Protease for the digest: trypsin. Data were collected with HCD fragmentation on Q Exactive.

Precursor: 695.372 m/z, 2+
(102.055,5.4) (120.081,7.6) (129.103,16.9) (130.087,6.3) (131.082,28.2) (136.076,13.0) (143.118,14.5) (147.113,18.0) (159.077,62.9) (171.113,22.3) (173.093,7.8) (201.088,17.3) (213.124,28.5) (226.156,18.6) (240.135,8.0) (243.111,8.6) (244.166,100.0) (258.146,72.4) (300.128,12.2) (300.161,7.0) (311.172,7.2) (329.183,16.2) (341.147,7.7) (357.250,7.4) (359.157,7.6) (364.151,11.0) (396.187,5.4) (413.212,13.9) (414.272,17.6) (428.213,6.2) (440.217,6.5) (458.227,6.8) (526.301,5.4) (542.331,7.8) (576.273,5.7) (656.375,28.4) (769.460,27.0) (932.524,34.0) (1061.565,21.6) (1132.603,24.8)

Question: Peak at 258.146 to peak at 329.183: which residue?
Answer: gap=71.037; residue=alanine (A); residue mass=71.037

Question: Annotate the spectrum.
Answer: 147.113: y1; 244.166: y2; 357.250: y3; 414.272: y4; 542.331: y5; 656.375: y6; 769.460: y7; 932.524: y8; 1061.565: y9; 1132.603: y10; 159.077: b2; 258.146: b3; 329.183: b4; 458.227: b5; 129.103: y1-H2O; 130.087: y1-NH3; 226.156: y2-H2O; 240.135: b3-H2O; 311.172: b4-H2O; 440.217: b5-H2O; 131.082: a2; 143.118: internal AV-CO; 171.113: internal AV; 173.093: internal AE-CO; 201.088: internal AE; 243.111: internal NQ; 364.151: internal AEY; 102.055: imm E; 136.076: imm Y

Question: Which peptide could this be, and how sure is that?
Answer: SAVAEYLNQGLPK (confident)

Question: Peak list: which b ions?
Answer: b2, b3, b4 and b5.